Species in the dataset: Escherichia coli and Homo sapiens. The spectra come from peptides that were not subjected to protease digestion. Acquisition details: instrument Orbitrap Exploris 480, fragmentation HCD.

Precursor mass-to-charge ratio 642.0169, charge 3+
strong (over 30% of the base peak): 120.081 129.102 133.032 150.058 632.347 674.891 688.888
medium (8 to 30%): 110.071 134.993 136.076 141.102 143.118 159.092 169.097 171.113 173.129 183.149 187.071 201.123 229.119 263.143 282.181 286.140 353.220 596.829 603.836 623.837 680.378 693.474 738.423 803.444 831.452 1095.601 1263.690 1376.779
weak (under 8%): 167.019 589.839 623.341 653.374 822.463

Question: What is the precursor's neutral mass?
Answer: 1923.029 Da, calculated as (m/z − 1.00728) × 3.

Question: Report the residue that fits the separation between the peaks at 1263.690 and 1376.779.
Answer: The observed gap, 113.089, agrees with the residue mass of leucine or isoleucine (L/I), 113.084.

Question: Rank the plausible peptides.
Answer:
1. APLAKVIHDNFGIVEGLM (prob. 99%)

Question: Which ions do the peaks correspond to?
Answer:
  150.058 y1
  632.347 b12++
  688.888 b13++
  120.081 F immonium
  169.097 b2
  110.071 H immonium
  738.423 b14++
  831.452 b16++
  143.118 internal GI-CO
  286.140 internal VEG
  141.102 a2
  282.181 b3
  201.123 internal VE-CO
  1263.690 b12
  1376.779 b13
  263.143 y2
  171.113 internal GI
  229.119 internal VE
  623.837 b12-NH3++
  353.220 b4
  603.836 b11++
  680.378 b13-NH3++
  187.071 internal EG
  623.341 b12-H2O++